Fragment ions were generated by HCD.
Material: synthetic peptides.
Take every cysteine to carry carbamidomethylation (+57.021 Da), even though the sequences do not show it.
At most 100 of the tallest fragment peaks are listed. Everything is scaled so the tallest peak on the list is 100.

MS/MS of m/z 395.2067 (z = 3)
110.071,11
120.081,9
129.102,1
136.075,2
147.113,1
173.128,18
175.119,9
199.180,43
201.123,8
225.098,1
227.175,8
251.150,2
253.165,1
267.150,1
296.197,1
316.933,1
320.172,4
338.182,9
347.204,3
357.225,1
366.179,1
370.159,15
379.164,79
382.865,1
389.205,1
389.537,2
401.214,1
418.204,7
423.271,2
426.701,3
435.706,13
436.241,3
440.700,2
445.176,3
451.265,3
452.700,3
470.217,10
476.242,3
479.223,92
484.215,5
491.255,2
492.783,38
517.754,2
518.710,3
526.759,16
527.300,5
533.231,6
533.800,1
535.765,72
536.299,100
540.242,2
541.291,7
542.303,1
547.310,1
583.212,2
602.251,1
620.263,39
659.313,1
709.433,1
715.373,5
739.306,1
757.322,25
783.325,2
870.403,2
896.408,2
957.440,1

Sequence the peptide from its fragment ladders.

The neutral mass of the precursor (m/z 395.2067, 3+) is 1182.598 Da.

The y-ion series, read from the C-terminus, with a start of 19.018 (water plus a proton):
y1 175.119: +156.101 = R
y3 418.204: +243.085 = possibly D + Q, or E + N, or G + W (order not shown)
y4 533.231: +115.027 = D
y5 620.263: +87.032 = S
y6 757.322: +137.059 = H
y7 870.403: +113.081 = L/I
y8 957.440: +87.037 = S
Taking the last y ion from MH+ leaves 226.17 = possibly L/I + L/I

What the steps support is <gap 226.17>SLHSD<gap 243.085>R; they leave the rest open. I and L are not distinguished.

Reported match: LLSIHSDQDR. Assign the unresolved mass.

226.17: LL, 226.168 by calculation
243.085: QD, 243.086 by calculation
The peptide's calculated mass is 1182.599 Da.

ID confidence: 0.99
Fragment ions: Imm-H (110.071), int. LS-CO (173.128), y1 (175.119), a2 (199.180), int. LS (201.123), int. HS (225.098), b2 (227.175), int. IH (251.150), b3-H2O (296.197), int. SIH-H2O (320.172), int. SIH (338.182), y6-H2O++ (370.159), y6++ (379.164), prec-H2O+++ (389.205), prec-H2O+++ M+1 (389.537), y3 (418.204), y7-H2O++ (426.701), y7++ (435.706), int. LSIH (451.265), y8-H2O++ (470.217), y8++ (479.223), y9-H2O++ (526.759), y4 (533.231), y9++ (535.765), y5-H2O (602.251), y5 (620.263), y6-H2O (739.306), y6 (757.322), y7 (870.403), y8 (957.440)